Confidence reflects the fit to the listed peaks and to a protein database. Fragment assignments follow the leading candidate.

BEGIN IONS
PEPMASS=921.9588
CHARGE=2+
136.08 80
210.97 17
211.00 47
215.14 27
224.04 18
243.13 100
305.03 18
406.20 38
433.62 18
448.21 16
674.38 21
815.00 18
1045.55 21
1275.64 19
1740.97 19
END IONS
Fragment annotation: Imm-Y = 136.08, a2 = 215.14, b2 = 243.13, b3 = 406.20, y6 = 674.38, y9 = 1045.55
Sequences that fit:
  LEYYTQEELADIVTR 90%
Modified residues: none
Formula: C82H127N19O29
Theoretical neutral mass: 1841.9047 Da
Matched intensity: 60%
Backbone bonds with an ion: 4 of 14
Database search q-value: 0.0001
Observed mass: 1841.903 Da
Stretches of unproven order: L1-E2, Y4-Q6, E7-L9, A10-R15

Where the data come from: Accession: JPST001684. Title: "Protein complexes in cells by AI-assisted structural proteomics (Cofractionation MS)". In terms of species, the sample is from Bacillus subtilis subsp. subtilis str. 168. Conditions of this sample: strain: 168. The peptides result from digestion with trypsin. Spectrometer: Q Exactive.